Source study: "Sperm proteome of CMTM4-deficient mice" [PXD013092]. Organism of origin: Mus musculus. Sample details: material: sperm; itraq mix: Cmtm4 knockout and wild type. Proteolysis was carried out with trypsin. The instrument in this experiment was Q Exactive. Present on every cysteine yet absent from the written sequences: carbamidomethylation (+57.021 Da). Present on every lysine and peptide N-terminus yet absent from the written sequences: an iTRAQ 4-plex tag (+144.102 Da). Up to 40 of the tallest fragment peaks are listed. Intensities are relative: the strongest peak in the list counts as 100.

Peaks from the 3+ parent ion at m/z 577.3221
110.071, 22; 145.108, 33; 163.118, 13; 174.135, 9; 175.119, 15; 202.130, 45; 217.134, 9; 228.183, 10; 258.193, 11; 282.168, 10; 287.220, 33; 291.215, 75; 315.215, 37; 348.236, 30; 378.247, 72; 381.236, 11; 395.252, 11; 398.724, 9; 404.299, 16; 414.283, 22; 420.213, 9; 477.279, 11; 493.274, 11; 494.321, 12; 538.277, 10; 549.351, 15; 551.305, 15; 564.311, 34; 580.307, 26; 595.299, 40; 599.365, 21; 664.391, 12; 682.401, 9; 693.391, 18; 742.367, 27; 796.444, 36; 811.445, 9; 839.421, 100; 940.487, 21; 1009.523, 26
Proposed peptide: HVSTLNIQLSDSK
Estimated probability: 0.90
Not ruled out: none in contention
Elemental formula: C69[13C]6H128N20[15N]2O24
Theoretical neutral mass: 1728.9614 Da
Intensity explained: 38%
Bonds covered: 9 of 12
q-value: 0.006
Protein match: Myosin-11 (Myh11, O08638)
Protein's organism: Mus musculus
Residues whose order the peaks leave open: S3-L5, I7-Q8
Explained peaks:
y1 +K: 291.215
y2 +S: 378.247
y3 +D: 493.274
y4 +S: 580.307
y5 +L: 693.391
b1 +H: 282.168
b2 +V: 381.236
b5 +STL: 682.401
b6 +N: 796.444
b6(2+): 398.724
b4-18: 551.305
b5-18: 664.391
imm. H: 110.071
whole tag: 145.108